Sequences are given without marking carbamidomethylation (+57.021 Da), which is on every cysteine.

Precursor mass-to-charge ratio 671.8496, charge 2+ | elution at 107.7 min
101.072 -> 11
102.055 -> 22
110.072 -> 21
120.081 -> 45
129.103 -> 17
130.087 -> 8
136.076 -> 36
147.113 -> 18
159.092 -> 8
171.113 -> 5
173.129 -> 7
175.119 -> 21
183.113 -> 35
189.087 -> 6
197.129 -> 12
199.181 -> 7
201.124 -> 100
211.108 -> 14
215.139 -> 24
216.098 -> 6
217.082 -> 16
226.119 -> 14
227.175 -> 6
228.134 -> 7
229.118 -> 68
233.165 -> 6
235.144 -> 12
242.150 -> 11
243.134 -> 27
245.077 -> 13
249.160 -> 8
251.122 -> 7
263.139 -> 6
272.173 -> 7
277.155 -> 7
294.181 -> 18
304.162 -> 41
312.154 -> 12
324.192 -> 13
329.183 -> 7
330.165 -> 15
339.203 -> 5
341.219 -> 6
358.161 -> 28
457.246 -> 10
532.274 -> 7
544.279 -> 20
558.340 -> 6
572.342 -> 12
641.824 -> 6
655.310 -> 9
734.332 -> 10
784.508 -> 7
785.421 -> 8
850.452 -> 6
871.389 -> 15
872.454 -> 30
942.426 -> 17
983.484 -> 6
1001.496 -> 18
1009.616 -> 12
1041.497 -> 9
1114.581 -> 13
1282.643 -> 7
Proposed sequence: EVLESIQSYFK (very high, 99%)
Mods: none
Bonds covered: 8 of 10
From protein: Ectonucleoside triphosphate diphosphohydrolase 3 (Entpd3, Q8BFW6)
Peak labels: [(201.124, "a(2)"), (229.118, "b(2)"), (120.081, "imm. F"), (136.076, "imm. Y"), (872.454, "y(7)"), (243.134, "internal LE"), (215.139, "internal LE-CO"), (102.055, "a(1)"), (544.279, "y(4)"), (147.113, "y(1)"), (294.181, "y(2)"), (1001.496, "y(8)"), (129.103, "y(1)-H2O"), (217.082, "internal ES"), (330.165, "internal LES"), (211.108, "b(2)-H2O"), (324.192, "b(3)-H2O"), (1114.581, "y(9)"), (312.154, "internal LES-H2O"), (101.072, "imm. Q"), (242.150, "internal IQ"), (457.246, "y(3)"), (655.310, "y(5)-NH3"), (130.087, "y(1)-NH3"), (785.421, "y(6)"), (277.155, "y(2)-NH3"), (329.183, "internal SIQ"), (216.098, "internal QS"), (983.484, "y(8)-H2O"), (189.087, "internal ES-CO")]

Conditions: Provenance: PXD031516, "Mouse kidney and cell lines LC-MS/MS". The sample was obtained from Mus musculus. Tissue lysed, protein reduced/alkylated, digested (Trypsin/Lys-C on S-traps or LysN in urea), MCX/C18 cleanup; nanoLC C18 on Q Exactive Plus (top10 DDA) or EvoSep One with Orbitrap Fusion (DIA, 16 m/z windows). Proteolytic enzyme: trypsin. Frag. method: HCD.